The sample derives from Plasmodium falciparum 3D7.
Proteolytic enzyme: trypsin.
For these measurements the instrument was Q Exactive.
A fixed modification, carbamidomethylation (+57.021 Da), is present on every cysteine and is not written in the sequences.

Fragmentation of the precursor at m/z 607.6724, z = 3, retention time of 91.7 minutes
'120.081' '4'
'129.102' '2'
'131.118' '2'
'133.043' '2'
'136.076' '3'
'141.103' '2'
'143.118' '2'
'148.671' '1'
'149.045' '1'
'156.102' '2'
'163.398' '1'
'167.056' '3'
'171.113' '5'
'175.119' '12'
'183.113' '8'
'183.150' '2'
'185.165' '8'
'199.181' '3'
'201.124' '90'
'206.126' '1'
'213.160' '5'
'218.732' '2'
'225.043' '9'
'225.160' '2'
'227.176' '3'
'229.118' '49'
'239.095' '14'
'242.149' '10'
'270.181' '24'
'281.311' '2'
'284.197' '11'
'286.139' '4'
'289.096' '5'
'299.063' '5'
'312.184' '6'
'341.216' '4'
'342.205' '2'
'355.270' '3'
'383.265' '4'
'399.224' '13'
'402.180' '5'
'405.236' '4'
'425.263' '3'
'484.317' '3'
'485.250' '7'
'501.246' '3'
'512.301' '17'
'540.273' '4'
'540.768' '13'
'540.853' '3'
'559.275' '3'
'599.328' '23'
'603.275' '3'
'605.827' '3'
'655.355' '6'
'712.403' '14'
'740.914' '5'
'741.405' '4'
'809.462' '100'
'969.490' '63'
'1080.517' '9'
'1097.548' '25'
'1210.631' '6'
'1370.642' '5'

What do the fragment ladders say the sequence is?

The neutral mass calculated from the precursor m/z 607.6724 and charge 3+ is 1819.995 Da.

y series, read from the C-terminus, starting from water plus a proton (19.018):
y1 175.119: +156.101 = R
y2 312.184: +137.065 = H
y3 425.263: +113.079 = L/I
y5 599.328: +174.065 = tentatively S + S
y6 712.403: +113.075 = L/I
y7 809.462: +97.059 = P
y8 969.490: +160.028 = C(+57.02)
y9 1097.548: +128.058 = Q
y10 1210.631: +113.083 = L/I
What is left from the last y ion to MH+: 610.37 = a gap that this step does not resolve

b series, N-terminal residue first, counted from a proton (1.007):
b2 229.118: +228.111 = a gap that could be D + L/I, or E + V, or M + P
b3 342.205: +113.087 = L/I
b4 399.224: +57.019 = G
b5 512.301: +113.077 = L/I

b 512.301 plus y 1210.631 differs from the neutral mass plus two protons by 99.08 = V

Result: [228.111]LGLVLQCPL[174.065]LHR, incomplete where a mass is shown. Read L as L or I.

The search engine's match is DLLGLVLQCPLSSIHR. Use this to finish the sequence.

DL weighs 228.111, for the gap of 228.111.
SS weighs 174.064, for the gap of 174.065.
Calculated mass 1819.998 Da; observed 1819.995 Da.

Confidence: 99%
Labelled peaks: {"175.12": "y1+", "312.18": "y2+", "425.26": "y3+", "599.33": "y5+", "712.40": "y6+", "809.46": "y7+", "405.24": "y7++", "969.49": "y8+", "485.25": "y8++", "1097.55": "y9+", "1210.63": "y10+", "605.83": "y10++", "655.36": "y11++", "229.12": "b2+", "342.21": "b3+", "399.22": "b4+", "512.30": "b5+", "1080.52": "y9-NH3+", "540.27": "y9-H2O++", "540.77": "y9-NH3++", "201.12": "a2+", "484.32": "a5+", "143.12": "internal-LG-CO", "171.11": "internal-LG", "185.17": "internal-LV-CO", "199.18": "internal-LL-CO", "213.16": "internal-LV", "227.18": "internal-LL", "242.15": "internal-LQ", "270.18": "internal-GLV", "284.20": "internal-LLG", "289.10": "internal-QC", "341.22": "internal-VLQ", "383.27": "internal-LGLV", "402.18": "internal-LQC", "501.25": "internal-VLQC", "133.04": "imm. C(cam)"}